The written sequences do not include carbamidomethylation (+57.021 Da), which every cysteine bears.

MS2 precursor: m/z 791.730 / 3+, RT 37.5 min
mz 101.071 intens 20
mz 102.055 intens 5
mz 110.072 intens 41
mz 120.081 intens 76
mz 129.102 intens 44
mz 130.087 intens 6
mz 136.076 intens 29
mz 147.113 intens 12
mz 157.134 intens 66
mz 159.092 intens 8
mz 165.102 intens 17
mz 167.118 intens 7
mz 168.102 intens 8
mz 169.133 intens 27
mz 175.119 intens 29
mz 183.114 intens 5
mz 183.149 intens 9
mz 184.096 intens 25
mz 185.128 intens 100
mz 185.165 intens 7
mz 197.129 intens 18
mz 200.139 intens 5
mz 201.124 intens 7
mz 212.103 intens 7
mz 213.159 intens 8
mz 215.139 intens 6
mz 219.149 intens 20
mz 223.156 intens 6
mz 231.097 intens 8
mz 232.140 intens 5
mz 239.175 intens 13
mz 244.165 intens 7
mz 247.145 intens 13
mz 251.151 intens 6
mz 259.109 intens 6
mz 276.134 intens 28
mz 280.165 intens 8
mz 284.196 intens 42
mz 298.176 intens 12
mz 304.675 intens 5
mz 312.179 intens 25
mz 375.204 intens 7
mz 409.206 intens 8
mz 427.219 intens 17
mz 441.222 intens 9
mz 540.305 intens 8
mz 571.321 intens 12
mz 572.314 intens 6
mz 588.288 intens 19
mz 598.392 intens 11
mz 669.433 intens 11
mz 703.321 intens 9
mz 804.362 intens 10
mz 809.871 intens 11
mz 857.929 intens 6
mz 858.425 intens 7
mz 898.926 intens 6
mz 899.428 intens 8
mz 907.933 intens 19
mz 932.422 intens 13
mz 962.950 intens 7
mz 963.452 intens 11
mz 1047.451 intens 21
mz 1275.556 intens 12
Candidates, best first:
1. ALVFQPVTELK(succ)DQTDFEHR, probability 0.99
PTMs: succinylation on K11
Elemental formula: C106H161N27O35
Calculated mass: 2372.1648 Da
Bond coverage: 13 of 18
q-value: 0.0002
Protein: ATP-dependent 6-phosphofructokinase, muscle type (Pfkm, P47857)
Location: 717-735
Peaks accounted for:
175.119 → y1
312.179 → y2
441.222 → y3
588.288 → y4
703.321 → y5
804.362 → y6
932.422 → y7
1047.451 → y8
1275.556 → y9
809.871 → y12++
907.933 → y14++
185.128 → b2
284.196 → b3
898.926 → y14-H2O++
899.428 → y14-NH3++
962.950 → y15-H2O++
963.452 → y15-NH3++
167.118 → b2-H2O
157.134 → a2
169.133 → PV-CO internal
183.114 → VT-H2O internal
185.165 → LV-CO internal
197.129 → PV internal
201.124 → VT internal
213.159 → LV internal
219.149 → VF-CO internal
231.097 → TE internal
247.145 → VF internal
276.134 → FQ internal
280.165 → PVT-H2O internal
298.176 → PVT internal
375.204 → VFQ internal
427.219 → PVTE internal
540.305 → PVTEL internal
101.071 → imm(Q)
102.055 → imm(E)
110.072 → imm(H)
120.081 → imm(F)

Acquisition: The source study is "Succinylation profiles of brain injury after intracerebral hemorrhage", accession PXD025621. Derived from Mus musculus. Conditions of this sample: strain: C57BL/6; material: brain tissue; treatment: sham (saline injection); time: 3 days after surgery; extract: succinyllysine-enriched peptides. Proteolytic enzyme: trypsin. Instrument: Q Exactive HF (fragmentation by HCD).